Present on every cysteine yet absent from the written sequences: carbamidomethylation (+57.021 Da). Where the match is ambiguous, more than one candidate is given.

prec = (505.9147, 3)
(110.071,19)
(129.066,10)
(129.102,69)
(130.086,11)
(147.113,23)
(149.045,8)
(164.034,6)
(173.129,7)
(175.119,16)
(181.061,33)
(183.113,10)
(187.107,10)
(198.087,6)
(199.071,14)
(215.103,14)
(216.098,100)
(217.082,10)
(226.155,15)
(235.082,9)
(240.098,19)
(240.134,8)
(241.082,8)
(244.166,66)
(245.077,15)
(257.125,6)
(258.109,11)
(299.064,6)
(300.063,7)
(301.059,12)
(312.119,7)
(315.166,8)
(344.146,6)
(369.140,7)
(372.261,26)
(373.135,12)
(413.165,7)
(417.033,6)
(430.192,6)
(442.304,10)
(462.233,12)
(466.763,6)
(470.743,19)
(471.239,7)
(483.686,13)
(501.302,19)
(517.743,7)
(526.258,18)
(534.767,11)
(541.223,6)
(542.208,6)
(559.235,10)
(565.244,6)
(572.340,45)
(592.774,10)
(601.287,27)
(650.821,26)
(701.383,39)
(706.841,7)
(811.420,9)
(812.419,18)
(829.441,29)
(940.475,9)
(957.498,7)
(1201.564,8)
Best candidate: SQVDEQQEAEKPK
Match confidence: confident
Modified residues: none; Monoisotopic mass: 1514.7213 Da; Precursor error: +0.7 ppm; Matched intensity: 73%; Bond coverage: 11 of 12; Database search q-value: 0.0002; Source protein: Transcription termination/antitermination protein NusA (nusA, A0A857DFZ6); Protein's organism: Dehalobacter restrictus; Termini: one end was not made by the enzyme; Residues whose order the peaks leave open: S1-Q2
Assignments: 147.113 is y1 | 244.166 is y2 | 372.261 is y3 | 501.302 is y4 | 572.340 is y5 | 701.383 is y6 | 829.441 is y7 | 957.498 is y8 | 1201.564 is y10 | 601.287 is y10²⁺ | 650.821 is y11²⁺ | 216.098 is b2 | 315.166 is b3 | 430.192 is b4 | 559.235 is b5 | 129.102 is y1-H2O | 130.086 is y1-NH3 | 226.155 is y2-H2O | 812.419 is y7-NH3 | 940.475 is y8-NH3 | 470.743 is y8-NH3²⁺ | 534.767 is y9-H2O²⁺ | 592.774 is y10-NH3²⁺ | 198.087 is b2-H2O | 199.071 is b2-NH3 | 413.165 is b4-NH3 | 541.223 is b5-H2O | 542.208 is b5-NH3 | 187.107 is VD-CO internal | 215.103 is VD internal | 217.082 is DE-CO internal | 240.098 is EQ-H2O internal | 245.077 is DE internal | 257.125 is QQ internal | 258.109 is EQ internal | 344.146 is VDE internal | 373.135 is DEQ internal

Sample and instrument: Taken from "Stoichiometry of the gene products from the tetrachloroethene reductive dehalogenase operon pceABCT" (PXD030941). This one is from Dehalobacter restrictus. Protease used: trypsin. Peptides were fragmented with HCD and the spectra were recorded on Orbitrap Exploris 480.